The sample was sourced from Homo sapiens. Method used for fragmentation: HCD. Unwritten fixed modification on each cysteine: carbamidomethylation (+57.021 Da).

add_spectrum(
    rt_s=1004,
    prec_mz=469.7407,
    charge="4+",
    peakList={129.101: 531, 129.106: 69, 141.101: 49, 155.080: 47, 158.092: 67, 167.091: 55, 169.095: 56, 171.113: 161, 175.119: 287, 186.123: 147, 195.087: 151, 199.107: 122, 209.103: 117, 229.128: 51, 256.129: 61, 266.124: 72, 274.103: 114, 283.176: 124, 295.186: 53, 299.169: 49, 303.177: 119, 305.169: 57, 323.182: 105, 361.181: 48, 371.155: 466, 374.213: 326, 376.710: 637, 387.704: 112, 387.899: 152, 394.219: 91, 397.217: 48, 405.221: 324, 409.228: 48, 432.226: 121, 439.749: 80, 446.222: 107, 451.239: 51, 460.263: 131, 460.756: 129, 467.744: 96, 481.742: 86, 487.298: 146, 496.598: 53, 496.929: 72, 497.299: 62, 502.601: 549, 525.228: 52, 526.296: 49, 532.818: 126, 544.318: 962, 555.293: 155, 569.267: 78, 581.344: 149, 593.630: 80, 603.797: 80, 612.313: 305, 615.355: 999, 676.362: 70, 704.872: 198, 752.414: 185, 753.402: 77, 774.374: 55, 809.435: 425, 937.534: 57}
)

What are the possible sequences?
PTGDPGKNGDKGHAGLAGAR (99%)

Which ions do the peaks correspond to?
155.080 PG internal, 158.092 y1-NH3, 167.091 GH-CO internal, 171.113 a2, 175.119 y1, 186.123 GK internal, 195.087 GH internal, 199.107 b2, 209.103 HA internal, 229.128 y2-NH3, 256.129 b3, 266.124 GHA internal, 274.103 TGD internal, 283.176 PGK internal, 299.169 GLAG internal, 303.177 y3, 323.182 KGH internal, 371.155 b4, 374.213 y4, 376.710 y8++, 394.219 KGHA internal, 397.217 PGKN internal, 405.221 y9++, 451.239 y14+++, 460.756 y10-NH3++, 487.298 y5, 502.601 y16+++, 525.228 b6, 544.318 y6, 555.293 y12++, 569.267 PGKNGD internal, 593.630 y19+++, 603.797 y13-NH3++, 612.313 y13++, 615.355 y7, 676.362 y14++, 704.872 y15++, 752.414 y8, 753.402 y16++, 809.435 y9, 937.534 y10

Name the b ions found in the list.
b2, b3, b4 and b6.